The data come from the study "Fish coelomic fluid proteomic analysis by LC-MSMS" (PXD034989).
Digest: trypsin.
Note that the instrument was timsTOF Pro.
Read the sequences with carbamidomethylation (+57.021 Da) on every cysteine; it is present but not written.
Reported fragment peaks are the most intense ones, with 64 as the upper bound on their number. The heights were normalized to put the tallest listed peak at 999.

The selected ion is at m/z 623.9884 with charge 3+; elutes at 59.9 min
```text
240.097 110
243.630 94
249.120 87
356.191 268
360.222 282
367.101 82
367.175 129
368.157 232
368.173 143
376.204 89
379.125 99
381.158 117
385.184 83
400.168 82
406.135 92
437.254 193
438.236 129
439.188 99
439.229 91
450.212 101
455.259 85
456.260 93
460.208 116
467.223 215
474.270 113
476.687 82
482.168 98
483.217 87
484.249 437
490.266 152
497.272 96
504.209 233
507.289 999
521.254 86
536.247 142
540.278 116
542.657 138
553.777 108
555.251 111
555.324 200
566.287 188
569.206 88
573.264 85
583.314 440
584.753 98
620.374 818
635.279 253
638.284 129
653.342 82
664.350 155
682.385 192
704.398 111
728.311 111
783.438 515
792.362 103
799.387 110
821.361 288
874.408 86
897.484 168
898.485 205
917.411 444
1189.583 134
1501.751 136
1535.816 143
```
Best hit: VQQQVVSGM(ox)NYIFNVK (confidence 0.99)
Mods: oxidation on M9; Calculated mass: 1868.9455 Da; Precursor error: -1.1 ppm; Matched intensity: 47%; Bonds covered: 9 of 15; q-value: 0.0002; Source protein: Cystatin-like (LOC113107348, A0A6P6Q021); Precursor neutral mass: 1868.943 Da; Stretches of unproven order: V1-Q3, S7-M9, N14-K16
Peak assignments:
b3 356.19
y3 360.22
int(QQQ) 385.18
int(SGM(ox)N) 406.14
int(QQVV) 455.26
b4-NH3 467.22
int(IFNV) 474.27
int(GM(ox)NY) 482.17
b4 484.25
y4-NH3 490.27
y4 507.29
a5 555.32
b5-NH3 566.29
b5 583.31
y5 620.37
b6 682.39
y6 783.44
y7 897.48